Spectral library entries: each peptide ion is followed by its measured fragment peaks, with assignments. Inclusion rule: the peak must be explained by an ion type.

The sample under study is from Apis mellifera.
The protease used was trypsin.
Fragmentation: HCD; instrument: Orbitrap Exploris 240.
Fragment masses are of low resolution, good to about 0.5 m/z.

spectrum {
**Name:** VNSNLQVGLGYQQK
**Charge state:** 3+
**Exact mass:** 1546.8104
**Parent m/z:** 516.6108
129.15(0.78) y1-H2O,
136.19(1.00) Imm-Y,
147.17(0.51) y1,
197.13(0.22) b2-NH3,
214.18(0.52) b2,
257.23(0.45) y2-H2O,
275.25(0.42) y2,
385.26(0.62) y3-H2O,
397.26(0.34) y7^2 or b4-H2O,
403.29(0.64) y3,
404.20(0.24) y3 iso1,
415.34(0.57) b4,
528.30(0.30) b5,
623.36(0.94) y5,
639.36(0.32) b6-NH3,
656.45(0.22) b6,
736.50(0.24) y6,
793.46(0.59) y7,
794.41(0.38) y7 iso1
}
ID confidence: confident

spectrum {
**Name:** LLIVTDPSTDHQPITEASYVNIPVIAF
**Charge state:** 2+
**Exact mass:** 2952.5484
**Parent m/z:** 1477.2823
166.18(0.11) y1,
199.21(0.37) a2,
227.22(1.00) b2,
237.24(0.15) y2,
340.35(0.77) b3,
350.29(0.30) y3,
439.37(0.20) b4,
540.40(0.08) b5,
546.38(0.79) y5,
547.42(0.23) y5 iso1,
637.48(0.09) b6-H2O,
655.43(0.09) b6,
1192.74(0.10) b11,
1193.71(0.10) y11,
1292.71(0.10) a12,
1320.82(0.29) b12,
1321.77(0.28) b12 iso1,
1322.73(0.21) y12
}
ID confidence: confident

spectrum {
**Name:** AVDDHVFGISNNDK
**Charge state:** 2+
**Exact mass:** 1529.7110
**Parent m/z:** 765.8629
129.23(0.34) y1-H2O,
143.25(0.52) a2,
147.22(0.32) y1,
171.22(0.20) b2,
245.16(0.11) y2-NH3,
258.19(0.09) a3,
262.26(0.38) y2,
359.24(0.20) y3-NH3,
376.31(0.31) y3,
377.27(0.09) y3 iso1,
401.21(0.08) b4,
473.33(0.15) y4-NH3,
490.28(0.19) y4,
510.35(0.83) a5,
520.31(0.12) b5-H2O,
538.33(1.00) b5,
539.32(0.21) b5 iso1,
560.31(0.16) y5-NH3,
577.29(0.50) y5,
578.42(0.10) y5 iso1,
609.38(0.38) a6,
619.31(0.10) b6-H2O,
637.37(0.53) b6,
638.40(0.17) b6 iso1,
690.43(0.07) y6,
730.48(0.13) y13^2 or y7-NH3,
747.44(0.47) y7,
748.45(0.25) y7 iso1,
784.40(0.17) b7,
841.48(0.25) b8,
842.48(0.10) b8 iso1,
876.51(0.07) y8-H2O,
877.52(0.16) y8-NH3,
894.54(0.72) y8,
895.53(0.26) y8 iso1,
954.57(0.14) b9,
975.64(0.07) y9-H2O,
976.59(0.10) y9-NH3,
993.59(0.25) y9,
994.57(0.11) y9 iso1
}
ID confidence: confident